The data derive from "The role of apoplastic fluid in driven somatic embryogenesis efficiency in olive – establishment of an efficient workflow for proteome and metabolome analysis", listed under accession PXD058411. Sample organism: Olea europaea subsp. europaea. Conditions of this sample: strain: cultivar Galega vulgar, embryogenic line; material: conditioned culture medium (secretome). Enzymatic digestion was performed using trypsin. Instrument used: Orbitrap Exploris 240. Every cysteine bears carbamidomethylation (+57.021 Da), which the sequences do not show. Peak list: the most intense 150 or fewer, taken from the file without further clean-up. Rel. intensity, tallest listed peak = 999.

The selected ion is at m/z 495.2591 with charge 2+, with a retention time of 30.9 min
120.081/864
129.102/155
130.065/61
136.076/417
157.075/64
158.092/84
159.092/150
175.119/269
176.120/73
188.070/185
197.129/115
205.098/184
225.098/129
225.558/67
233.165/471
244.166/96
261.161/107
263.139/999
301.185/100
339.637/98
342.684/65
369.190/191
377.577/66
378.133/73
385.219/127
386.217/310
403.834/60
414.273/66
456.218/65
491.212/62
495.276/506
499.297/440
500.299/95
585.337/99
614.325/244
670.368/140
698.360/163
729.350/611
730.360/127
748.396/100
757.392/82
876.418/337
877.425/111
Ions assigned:
- 175.119: y1 +R
- 386.217: y3 +PN
- 499.297: y4 +I
- 614.325: y5 +D
- 729.350: y6 +D
- 876.418: y7 +F
- 261.161: b2 +LF
- 491.212: b4 +DD
- 158.092: y1-17
- 369.190: y3-17
- 233.165: a2
- 120.081: immonium F
- 500.299: y4 13C
- 730.360: y6 13C
- 877.425: y7 13C
Ranked matches:
1) LFDDIPNR, probability 0.99
Mods: none; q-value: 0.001; Taxon: Olea europaea